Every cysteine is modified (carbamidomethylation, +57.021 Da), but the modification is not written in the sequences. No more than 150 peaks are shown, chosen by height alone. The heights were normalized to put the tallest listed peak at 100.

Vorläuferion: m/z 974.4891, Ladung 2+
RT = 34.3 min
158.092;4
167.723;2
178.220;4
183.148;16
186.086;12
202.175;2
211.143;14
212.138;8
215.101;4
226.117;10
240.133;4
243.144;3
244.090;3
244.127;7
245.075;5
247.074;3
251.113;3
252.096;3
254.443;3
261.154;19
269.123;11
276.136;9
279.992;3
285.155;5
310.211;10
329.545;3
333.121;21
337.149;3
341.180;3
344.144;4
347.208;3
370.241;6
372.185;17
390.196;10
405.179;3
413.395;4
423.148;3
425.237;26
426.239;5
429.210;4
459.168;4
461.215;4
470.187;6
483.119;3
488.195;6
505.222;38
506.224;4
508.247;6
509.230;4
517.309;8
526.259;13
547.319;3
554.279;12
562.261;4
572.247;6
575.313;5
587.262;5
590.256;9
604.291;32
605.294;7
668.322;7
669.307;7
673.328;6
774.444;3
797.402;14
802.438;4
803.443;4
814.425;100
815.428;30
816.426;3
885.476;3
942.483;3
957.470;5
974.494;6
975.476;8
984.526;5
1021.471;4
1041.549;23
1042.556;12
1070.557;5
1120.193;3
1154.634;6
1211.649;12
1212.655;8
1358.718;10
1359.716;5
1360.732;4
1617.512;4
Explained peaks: 814.425 y7, 505.222 y4, 604.291 y5, 815.428 y7+i, 425.237 internal-PIVD, 1041.549 y10, 333.121 b3, 261.154 y2, 372.185 y3-H2O, 183.148 internal-IP-CO, 797.402 y7-NH3, 211.143 internal-IP, 526.259 b5-CH4SO, 554.279 internal-PIVDE, 1042.556 y10+i, 186.086 b2, 1211.649 y12, 269.123 b3-CH4SO, 310.211 internal-PIV, 390.196 y3, 1358.718 y13, 276.136 internal-M[Oxidation]K, 590.256 b5, 1212.655 y12+i, 244.127 y2-NH3, 605.294 y5+i, 668.322 internal-PIVDEN, 572.247 b5-H2O, 488.195 y4-NH3, 673.328 b6-CH4SO, 1154.634 y11, 974.494 prec^2, 1359.716 y13+i, 587.262 y5-NH3, 285.155 internal-GIGG, 1070.557 b11-CH4SO, 426.239 internal-PIVD+i, 957.470 b10-CH4SO, 984.526 y9, 245.075 internal-DE, 158.092 a2, 562.261 a5, 1021.471 b10, 461.215 b4, 344.144 internal-VDE, 506.224 y4+i, 215.101 internal-VD, 816.426 y7+2i, 243.144 y2-H2O, 405.179 internal-M[Oxidation]KE, 244.090 internal-EN
Possible sequences:
1) NAM[Oxidation]KEFGIGGIPIVDENK | 99%
Modified residues: oxidation on M3; Formula: C85H138N22O28S; Cleavages seen: 14 of 17; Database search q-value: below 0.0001; Species: Flavobacterium johnsoniae

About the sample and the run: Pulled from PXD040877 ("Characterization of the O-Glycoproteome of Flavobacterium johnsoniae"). Sample origin: Flavobacterium johnsoniae UW101. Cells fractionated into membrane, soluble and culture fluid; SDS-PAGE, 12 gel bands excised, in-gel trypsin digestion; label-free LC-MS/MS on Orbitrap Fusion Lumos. Experimental condition: strain: UW101; material: soluble fraction; extract: SDS-PAGE gel bands, trypsin digest. Protease: trypsin. Measured on Orbitrap Fusion Lumos.